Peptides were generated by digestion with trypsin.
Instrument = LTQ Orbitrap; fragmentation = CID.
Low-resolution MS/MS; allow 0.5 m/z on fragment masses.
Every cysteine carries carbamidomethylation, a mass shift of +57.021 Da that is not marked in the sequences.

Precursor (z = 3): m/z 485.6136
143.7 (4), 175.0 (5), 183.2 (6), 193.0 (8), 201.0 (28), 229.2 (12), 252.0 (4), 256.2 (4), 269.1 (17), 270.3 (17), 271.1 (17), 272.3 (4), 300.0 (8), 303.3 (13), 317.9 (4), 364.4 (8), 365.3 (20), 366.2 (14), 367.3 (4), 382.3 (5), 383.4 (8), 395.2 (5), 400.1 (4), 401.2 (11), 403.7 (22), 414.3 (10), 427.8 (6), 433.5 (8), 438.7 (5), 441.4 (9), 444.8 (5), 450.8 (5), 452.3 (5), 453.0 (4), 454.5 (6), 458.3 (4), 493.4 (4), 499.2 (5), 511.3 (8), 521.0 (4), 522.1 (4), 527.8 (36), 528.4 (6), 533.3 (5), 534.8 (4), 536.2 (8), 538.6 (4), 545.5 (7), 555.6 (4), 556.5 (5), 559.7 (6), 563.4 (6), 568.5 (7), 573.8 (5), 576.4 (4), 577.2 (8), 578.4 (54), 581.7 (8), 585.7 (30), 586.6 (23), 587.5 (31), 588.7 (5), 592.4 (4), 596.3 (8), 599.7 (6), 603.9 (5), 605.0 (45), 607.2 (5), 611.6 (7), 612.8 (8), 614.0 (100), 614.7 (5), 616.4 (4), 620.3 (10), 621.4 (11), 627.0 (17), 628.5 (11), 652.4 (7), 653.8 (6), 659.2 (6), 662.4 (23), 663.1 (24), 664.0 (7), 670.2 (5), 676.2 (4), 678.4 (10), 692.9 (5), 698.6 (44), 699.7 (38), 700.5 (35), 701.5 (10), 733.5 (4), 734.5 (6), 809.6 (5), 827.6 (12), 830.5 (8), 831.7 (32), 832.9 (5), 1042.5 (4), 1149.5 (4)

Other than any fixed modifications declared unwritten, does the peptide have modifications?
Modifications to report: none.

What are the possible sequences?
DLATGAVPASLKPSK (confidence 0.99)

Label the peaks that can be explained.
201.0 (a2 or b4(2+)), 229.2 (b2), 300.0 (b3), 401.2 (b4), 414.3 (y8(2+)), 433.5 (b10-18(2+)), 458.3 (b5), 511.3 (b6-18), 527.8 (y11(2+)), 578.4 (y12(2+)), 605.0 (y13-18(2+)), 614.0 (y13(2+)), 628.5 (b7), 827.6 (y8)

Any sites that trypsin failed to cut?
No site was missed.

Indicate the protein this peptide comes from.
Microtubule associated protein 1A (MAP1A, A0A3Q1M9Z4), residues 536 to 550.